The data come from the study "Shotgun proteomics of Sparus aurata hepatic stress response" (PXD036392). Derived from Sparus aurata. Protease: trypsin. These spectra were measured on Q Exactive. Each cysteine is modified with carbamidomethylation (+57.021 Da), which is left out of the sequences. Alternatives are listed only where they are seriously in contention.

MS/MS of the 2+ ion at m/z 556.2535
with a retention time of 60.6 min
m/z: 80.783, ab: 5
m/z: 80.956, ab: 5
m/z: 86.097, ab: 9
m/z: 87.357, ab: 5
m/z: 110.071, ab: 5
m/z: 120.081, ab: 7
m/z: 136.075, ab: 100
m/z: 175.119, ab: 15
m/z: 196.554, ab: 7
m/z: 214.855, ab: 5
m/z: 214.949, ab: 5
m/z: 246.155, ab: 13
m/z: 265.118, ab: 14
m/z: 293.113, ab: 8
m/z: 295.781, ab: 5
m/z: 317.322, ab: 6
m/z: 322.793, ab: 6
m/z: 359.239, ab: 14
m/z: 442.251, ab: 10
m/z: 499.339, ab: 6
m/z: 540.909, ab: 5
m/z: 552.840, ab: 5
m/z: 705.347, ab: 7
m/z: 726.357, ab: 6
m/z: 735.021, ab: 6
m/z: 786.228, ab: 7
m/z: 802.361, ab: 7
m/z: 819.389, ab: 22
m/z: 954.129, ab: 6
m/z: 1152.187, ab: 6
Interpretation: YENCWLAR - secure
Backbone bonds with an ion: 5 of 7
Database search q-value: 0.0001
Observed mass: 1110.492 Da
Peak annotations: immonium Y (136.075) | y6+ (819.389) | y1+ (175.119) | y3+ (359.239) | a2+ (265.118) | y2+ (246.155) | immonium L/I (86.097) | b2+ (293.113) | y6-NH3+ (802.361) | y5+ (705.347)